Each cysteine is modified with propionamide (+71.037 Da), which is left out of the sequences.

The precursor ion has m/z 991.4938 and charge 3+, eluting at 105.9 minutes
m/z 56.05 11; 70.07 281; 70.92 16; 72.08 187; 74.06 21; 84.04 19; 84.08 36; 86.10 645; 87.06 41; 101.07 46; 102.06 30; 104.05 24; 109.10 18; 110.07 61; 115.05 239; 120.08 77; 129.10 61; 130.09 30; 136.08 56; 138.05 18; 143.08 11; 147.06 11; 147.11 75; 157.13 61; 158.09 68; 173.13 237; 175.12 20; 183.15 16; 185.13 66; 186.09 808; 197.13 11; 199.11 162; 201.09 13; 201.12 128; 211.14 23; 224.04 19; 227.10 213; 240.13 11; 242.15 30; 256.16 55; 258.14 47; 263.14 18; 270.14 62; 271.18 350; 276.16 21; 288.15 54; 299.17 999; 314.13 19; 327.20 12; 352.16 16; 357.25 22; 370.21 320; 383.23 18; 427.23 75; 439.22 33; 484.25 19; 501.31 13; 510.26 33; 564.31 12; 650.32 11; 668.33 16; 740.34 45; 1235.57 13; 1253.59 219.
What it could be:
- [Carbamyl]-AALAGGTTMIIDHVVPEPESSLTEAYEK	0.40
- something else	0.60
Measured neutral mass: 2971.460 Da
Fragment ions:
| m/z | ion |
|---|---|
| 147.11 | y1 |
| 74.06 | y1^2+ |
| 276.16 | y2 |
| 439.22 | y3 |
| 510.26 | y4 |
| 740.34 | y6 |
| 1253.59 | y11 |
| 115.05 | b1 |
| 186.09 | b2 |
| 299.17 | b3 |
| 370.21 | b4 |
| 427.23 | b5 |
| 484.25 | b6 |
| 129.10 | y1-H2O |
| 130.09 | y1-NH3 |
| 258.14 | y2-H2O |
| 1235.57 | y11-H2O |
| 668.33 | b8-H2O |
| 87.06 | a1 |
| 158.09 | a2 |
| 271.18 | a3 |
| 157.13 | internal AL-CO |
| 173.13 | internal SL-CO |
| 185.13 | internal AL |
| 197.13 | internal VP |
| 199.11 | internal PE-CO |
| 201.09 | internal EA |
| 201.12 | internal SL |
| 227.10 | internal PE |
| 242.15 | internal LAG |
| 256.16 | internal ALA |
| 270.14 | internal SSL-H2O |
| 288.15 | internal SSL |
| 314.13 | internal PES |
| 352.16 | internal DHV |
| 70.07 | imm. P |
| 72.08 | imm. V |
| 84.04 | imm. E-H2O |
| 84.08 | imm. K-NH3 |
| 86.10 | imm. L/I |
| 102.06 | imm. E |
| 104.05 | imm. M |
| 110.07 | imm. H |
| 136.08 | imm. Y |

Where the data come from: Source species: Homo sapiens. Recorded for this sample: strain: SH-SY5Y; material: cell lysate tryptic digest (pooled, untreated cells); treatment: none (unconverted control digest); dose: none. The proteins had been digested by trypsin. The mass spectrometer used for acquisition was Q Exactive.